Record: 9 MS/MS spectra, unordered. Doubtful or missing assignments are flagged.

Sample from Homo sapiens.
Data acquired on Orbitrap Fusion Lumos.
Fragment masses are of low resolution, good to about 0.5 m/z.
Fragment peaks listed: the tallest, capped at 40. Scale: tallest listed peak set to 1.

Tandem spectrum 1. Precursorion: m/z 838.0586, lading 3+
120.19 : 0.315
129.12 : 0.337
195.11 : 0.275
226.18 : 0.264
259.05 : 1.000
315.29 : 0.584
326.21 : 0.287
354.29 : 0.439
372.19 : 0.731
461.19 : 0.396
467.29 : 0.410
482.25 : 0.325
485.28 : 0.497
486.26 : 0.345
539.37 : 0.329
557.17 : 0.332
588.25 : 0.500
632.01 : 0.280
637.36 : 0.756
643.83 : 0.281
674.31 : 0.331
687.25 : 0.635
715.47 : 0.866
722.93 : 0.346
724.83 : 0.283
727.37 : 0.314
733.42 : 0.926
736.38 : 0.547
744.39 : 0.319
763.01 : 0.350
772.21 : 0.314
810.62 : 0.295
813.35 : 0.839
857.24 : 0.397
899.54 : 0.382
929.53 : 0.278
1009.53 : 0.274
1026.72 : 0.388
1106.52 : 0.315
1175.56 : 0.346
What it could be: {"EEIILTEAAAPTPS[Phospho]PVPSFS[Phospho]PAK": "95%"}
Modifications: phosphorylation on S14 and phosphorylation on S20
Error: -1.9 ppm
Bond coverage: 10 of 22
Stretches of unproven order: L5-A9, P11-T12, P13-S14, P15-V16, P17-F19, P21-K23
Peaks accounted for: {"315.29": "y3", "482.25": "y4", "813.35": "y7", "1009.53": "y9", "637.36": "y11++", "736.38": "y13++", "772.21": "y14++", "259.05": "b2", "372.19": "b3", "485.28": "b4", "129.12": "y1-H2O", "715.47": "y7-H3PO4", "722.93": "y14-H3PO4++", "467.29": "b4-H2O", "120.19": "Imm-F"}

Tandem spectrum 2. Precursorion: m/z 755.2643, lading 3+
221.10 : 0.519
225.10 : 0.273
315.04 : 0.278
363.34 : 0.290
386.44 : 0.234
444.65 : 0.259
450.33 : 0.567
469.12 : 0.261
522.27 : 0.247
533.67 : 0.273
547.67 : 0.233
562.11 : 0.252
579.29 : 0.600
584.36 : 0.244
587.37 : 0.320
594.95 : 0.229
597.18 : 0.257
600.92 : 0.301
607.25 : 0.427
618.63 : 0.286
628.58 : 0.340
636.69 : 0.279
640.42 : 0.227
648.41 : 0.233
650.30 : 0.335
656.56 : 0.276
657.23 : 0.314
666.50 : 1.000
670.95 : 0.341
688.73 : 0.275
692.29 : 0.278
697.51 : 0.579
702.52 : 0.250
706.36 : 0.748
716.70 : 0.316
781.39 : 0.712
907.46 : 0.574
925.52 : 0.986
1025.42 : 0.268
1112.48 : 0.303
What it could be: {"AEGHSDDESDS[Phospho]EGSDSESTSR": "35%", "AEGHSDDES[Phospho]DSEGSDSESTSR": "30%", "AEGHS[Phospho]DDESDSEGSDSESTSR": "20%"}
Positional isomers that this scan does not fully resolve.
Peaks accounted for (top candidate): {"363.34": "y3", "450.33": "y4", "579.29": "y5", "666.50": "y6", "781.39": "y7", "925.52": "y9", "688.73": "y19+++", "522.27": "b10++", "648.41": "y6-H2O", "1025.42": "b10-H2O", "1112.48": "b11-H3PO4"}

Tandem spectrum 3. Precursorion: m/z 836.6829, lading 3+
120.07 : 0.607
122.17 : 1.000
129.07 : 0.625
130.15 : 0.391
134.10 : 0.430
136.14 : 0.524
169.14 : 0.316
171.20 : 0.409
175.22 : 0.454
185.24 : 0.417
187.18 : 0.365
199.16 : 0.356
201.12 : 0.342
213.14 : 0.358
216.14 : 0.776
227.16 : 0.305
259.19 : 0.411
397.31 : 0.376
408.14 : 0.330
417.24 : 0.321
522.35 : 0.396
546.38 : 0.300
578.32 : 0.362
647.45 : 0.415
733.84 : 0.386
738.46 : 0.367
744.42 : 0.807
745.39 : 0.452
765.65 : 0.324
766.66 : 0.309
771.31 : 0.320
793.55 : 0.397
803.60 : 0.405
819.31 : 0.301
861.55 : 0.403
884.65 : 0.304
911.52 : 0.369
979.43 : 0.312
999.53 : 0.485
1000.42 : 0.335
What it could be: {"SKT[Phospho]PPSNLS[Phospho]PIEDAS[Phospho]PTEELR": "70%", "SKTPPS[Phospho]NLS[Phospho]PIEDAS[Phospho]PTEELR": "10%", "SKT[Phospho]PPS[Phospho]NLSPIEDAS[Phospho]PTEELR": "10%", "S[Phospho]KTPPSNLS[Phospho]PIEDAS[Phospho]PTEELR": "5%"}
Positional isomers that this scan does not fully resolve.
Peaks accounted for (top candidate): {"175.22": "y1", "417.24": "y3", "546.38": "y4", "647.45": "y5", "744.42": "y6", "911.52": "y7", "216.14": "b2", "999.53": "y9-H3PO4", "745.39": "y6 iso1", "1000.42": "y9-H3PO4 iso1"}

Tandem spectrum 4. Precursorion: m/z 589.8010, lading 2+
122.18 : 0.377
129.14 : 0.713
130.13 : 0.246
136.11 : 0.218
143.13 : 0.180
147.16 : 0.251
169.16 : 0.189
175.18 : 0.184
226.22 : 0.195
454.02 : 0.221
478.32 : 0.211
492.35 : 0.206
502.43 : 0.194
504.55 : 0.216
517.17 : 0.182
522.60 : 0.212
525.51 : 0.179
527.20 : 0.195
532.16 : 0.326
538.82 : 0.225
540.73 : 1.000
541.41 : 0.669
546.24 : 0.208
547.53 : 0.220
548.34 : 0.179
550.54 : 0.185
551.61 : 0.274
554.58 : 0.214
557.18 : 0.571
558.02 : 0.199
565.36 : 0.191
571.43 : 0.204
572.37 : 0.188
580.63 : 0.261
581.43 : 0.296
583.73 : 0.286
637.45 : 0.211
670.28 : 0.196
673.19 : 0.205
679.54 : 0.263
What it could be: unidentified

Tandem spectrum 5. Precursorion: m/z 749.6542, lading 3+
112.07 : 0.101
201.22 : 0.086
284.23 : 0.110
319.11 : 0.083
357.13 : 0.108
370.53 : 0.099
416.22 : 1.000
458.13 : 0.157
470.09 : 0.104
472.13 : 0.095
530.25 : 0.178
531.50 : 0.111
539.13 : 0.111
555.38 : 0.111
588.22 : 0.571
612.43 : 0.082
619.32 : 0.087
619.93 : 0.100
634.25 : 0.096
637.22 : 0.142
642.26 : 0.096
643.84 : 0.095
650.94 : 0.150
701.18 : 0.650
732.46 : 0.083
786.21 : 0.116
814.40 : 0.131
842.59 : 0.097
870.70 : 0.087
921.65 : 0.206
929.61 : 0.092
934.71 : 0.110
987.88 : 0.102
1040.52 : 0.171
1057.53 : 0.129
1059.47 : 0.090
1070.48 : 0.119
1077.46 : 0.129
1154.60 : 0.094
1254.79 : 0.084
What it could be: {"SSS[Phospho]S[Phospho]PELQTLQDILGDPGDK": "45%", "SS[Phospho]SS[Phospho]PELQTLQDILGDPGDK": "35%", "SS[Phospho]S[Phospho]SPELQTLQDILGDPGDK": "10%"}
Positional isomers that this scan does not fully resolve.
Peaks accounted for (top candidate): {"319.11": "y3", "416.22": "y4", "588.22": "y6", "701.18": "y7", "814.40": "y8", "929.61": "y9", "1057.53": "y10", "1077.46": "b9", "1040.52": "y10-NH3", "987.88": "y18-H3PO4++", "637.22": "b6-H3PO4", "650.94": "b11-H2O++"}

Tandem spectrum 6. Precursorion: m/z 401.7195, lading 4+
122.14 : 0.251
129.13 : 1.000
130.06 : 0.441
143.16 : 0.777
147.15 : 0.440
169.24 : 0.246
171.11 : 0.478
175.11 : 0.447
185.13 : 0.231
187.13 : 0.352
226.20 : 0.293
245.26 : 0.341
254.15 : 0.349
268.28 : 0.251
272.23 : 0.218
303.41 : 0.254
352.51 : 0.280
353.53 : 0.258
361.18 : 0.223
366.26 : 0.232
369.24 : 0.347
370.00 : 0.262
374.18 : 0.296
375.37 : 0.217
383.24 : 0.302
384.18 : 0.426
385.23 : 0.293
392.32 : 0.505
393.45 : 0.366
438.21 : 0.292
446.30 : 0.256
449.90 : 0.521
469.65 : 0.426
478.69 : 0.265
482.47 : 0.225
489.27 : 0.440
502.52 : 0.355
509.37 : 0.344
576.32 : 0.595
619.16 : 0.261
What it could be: {"VAVVRT[Phospho]PPKSPSSAK": "98%"}
Modifications: phosphorylation on T6
Error: -0.4 ppm
Bond coverage: 8 of 14
Stretches of unproven order: R5-T6, P7-K9, S12-A14
Peaks accounted for: {"147.15": "y1", "392.32": "y4", "489.27": "y5", "245.26": "y5++", "576.32": "y6", "449.90": "y9++", "478.69": "y13+++", "502.52": "y14+++", "171.11": "b2", "369.24": "b4", "129.13": "y1-H2O", "374.18": "y4-H2O", "619.16": "y12-H3PO4++", "509.37": "b10-H3PO4++", "143.16": "a2"}

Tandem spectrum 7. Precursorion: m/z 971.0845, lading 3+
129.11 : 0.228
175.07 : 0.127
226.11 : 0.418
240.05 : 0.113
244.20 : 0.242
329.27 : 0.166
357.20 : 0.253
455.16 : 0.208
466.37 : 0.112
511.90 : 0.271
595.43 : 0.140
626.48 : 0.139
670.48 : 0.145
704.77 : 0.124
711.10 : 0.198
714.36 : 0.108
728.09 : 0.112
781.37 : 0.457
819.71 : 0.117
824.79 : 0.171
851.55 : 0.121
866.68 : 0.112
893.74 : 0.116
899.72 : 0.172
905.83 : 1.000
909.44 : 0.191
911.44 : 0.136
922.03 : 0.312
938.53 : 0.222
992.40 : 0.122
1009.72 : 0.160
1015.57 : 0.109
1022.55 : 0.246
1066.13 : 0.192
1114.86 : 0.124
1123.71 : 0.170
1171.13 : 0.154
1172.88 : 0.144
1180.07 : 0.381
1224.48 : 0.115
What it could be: unknown

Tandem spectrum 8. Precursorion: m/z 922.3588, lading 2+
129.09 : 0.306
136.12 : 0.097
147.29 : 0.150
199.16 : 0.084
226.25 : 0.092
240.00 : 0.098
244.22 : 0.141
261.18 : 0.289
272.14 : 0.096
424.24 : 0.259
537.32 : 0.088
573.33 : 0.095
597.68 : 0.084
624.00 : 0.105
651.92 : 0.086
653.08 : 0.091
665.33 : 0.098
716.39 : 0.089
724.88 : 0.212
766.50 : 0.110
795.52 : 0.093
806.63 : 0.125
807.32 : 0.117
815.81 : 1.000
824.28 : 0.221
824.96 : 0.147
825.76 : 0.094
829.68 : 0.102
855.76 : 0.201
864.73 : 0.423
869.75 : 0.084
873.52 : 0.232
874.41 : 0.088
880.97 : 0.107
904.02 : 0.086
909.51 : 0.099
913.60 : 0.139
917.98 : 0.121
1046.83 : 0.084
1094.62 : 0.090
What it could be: {"QADS[Phospho]GSS[Phospho]EEKQLYNK": "50%", "QADSGS[Phospho]S[Phospho]EEKQLYNK": "25%", "QADS[Phospho]GS[Phospho]SEEKQLYNK": "20%"}
Positional isomers that this scan does not fully resolve.
Peaks accounted for (top candidate): {"147.29": "y1", "261.18": "y2", "424.24": "y3", "537.32": "y4", "665.33": "y5", "129.09": "y1-H2O", "244.22": "y2-NH3", "716.39": "y12-H3PO4++", "824.28": "b8-H3PO4", "873.52": "precursor-H3PO4++", "913.60": "precursor-H2O++", "136.12": "Imm-Y"}

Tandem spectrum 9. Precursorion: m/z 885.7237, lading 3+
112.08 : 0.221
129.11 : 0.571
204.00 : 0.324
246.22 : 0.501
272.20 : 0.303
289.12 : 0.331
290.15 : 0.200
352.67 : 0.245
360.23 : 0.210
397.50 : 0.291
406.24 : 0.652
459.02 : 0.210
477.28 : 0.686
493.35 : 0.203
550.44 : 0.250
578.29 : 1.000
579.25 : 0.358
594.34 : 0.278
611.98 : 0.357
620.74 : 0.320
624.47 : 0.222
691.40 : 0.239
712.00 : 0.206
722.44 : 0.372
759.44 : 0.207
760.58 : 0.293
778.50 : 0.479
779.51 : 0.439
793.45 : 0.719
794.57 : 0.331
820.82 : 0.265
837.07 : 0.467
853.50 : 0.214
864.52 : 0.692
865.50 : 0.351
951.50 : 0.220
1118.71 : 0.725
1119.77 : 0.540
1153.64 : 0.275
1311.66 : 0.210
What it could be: {"KGGSYTQAASSDSAQGS[Phospho]DVSLTAC[Carbamidomethyl]KV": "80%", "KGGSYTQAASSDSAQGSDVS[Phospho]LTAC[Carbamidomethyl]KV": "15%"}
Positional isomers that this scan does not fully resolve.
Peaks accounted for (top candidate): {"246.22": "y2", "406.24": "y3", "477.28": "y4", "578.29": "y5", "691.40": "y6", "778.50": "y7", "493.35": "b5", "594.34": "b6", "722.44": "b7", "793.45": "b8", "397.50": "b8++", "864.52": "b9", "951.50": "b10", "1153.64": "b12", "620.74": "b13++", "1311.66": "b14", "760.58": "y15-H3PO4++", "611.98": "b13-H2O++", "579.25": "y5 iso1", "794.57": "b8 iso1", "865.50": "b9 iso1"}